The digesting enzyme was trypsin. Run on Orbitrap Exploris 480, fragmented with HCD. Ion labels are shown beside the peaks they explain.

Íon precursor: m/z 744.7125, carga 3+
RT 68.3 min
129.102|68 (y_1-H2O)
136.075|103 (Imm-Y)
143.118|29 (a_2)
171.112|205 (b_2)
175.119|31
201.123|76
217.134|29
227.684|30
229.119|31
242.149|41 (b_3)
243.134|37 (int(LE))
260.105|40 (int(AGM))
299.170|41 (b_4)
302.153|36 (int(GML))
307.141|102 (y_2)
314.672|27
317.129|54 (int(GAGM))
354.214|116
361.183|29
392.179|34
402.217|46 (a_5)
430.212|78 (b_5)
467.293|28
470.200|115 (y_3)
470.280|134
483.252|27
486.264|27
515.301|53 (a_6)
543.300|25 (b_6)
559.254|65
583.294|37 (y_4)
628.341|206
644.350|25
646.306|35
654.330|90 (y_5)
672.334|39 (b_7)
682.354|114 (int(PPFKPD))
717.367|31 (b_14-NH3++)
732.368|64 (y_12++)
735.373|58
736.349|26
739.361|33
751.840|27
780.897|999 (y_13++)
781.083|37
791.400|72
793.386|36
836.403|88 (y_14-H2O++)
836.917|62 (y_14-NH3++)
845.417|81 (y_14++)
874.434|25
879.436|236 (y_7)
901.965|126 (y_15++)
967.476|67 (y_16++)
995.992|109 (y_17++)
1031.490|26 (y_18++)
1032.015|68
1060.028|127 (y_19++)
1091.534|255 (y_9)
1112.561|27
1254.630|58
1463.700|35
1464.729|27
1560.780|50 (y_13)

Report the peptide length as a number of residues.
Length: 20 residues.

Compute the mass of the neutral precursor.
From (m/z − 1.00728) × 3 we get 2231.116 Da.

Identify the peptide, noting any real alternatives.
LGAGMLEPPFKPDPQAIYC(+57.02)K
Est. probability: 99%
Also possible: none